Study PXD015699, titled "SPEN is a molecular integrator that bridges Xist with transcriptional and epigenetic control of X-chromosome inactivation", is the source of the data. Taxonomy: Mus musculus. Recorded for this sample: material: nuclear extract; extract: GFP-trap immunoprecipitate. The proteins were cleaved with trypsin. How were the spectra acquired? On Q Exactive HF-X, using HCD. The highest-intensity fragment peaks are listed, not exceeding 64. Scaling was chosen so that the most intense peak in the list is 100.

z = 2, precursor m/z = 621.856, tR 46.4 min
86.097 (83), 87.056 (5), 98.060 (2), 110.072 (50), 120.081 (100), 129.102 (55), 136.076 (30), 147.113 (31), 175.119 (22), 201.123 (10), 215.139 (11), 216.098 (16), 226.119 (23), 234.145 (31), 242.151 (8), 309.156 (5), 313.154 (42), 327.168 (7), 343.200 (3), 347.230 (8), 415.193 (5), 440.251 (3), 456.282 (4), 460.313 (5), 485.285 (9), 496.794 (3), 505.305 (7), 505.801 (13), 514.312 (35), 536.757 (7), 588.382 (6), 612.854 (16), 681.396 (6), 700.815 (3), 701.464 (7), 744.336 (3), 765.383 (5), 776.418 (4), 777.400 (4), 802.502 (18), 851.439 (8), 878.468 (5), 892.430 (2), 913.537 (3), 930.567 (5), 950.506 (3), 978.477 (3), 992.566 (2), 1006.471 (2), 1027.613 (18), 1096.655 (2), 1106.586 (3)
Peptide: QSPQTLQLISK
Conf.: 0.99
Alternative assignments: n/a
PTMs: none
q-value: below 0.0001
Taxon: Mus musculus
Neutral mass: 1241.697 Da
Stretches of unproven order: Q1-S2
What each peak is:
86.097 83 Imm-L/I
87.056 5 n/a
98.060 2 n/a
110.072 50 n/a
120.081 100 n/a
129.102 55 y1-H2O
136.076 30 n/a
147.113 31 y1
175.119 22 n/a
201.123 10 internal IS
215.139 11 internal TL
216.098 16 b2
226.119 23 internal PQ
234.145 31 y2
242.151 8 internal LQ
309.156 5 internal PQT-H2O
313.154 42 b3
327.168 7 internal PQT
343.200 3 internal QTL
347.230 8 y3
415.193 5 n/a
440.251 3 internal PQTL
456.282 4 internal TLQL
460.313 5 y4
485.285 9 n/a
496.794 3 n/a
505.305 7 y9-H2O 2+
505.801 13 y9-NH3 2+
514.312 35 y9 2+
536.757 7 n/a
588.382 6 y5
612.854 16 p-H2O 2+
681.396 6 internal PQTLQL
700.815 3 n/a
701.464 7 y6
744.336 3 n/a
765.383 5 b7-H2O
776.418 4 n/a
777.400 4 n/a
802.502 18 y7
851.439 8 n/a
878.468 5 b8-H2O
892.430 2 n/a
913.537 3 y8-NH3
930.567 5 y8
950.506 3 n/a
978.477 3 n/a
992.566 2 n/a
1006.471 2 n/a
1027.613 18 y9
1096.655 2 n/a
1106.586 3 n/a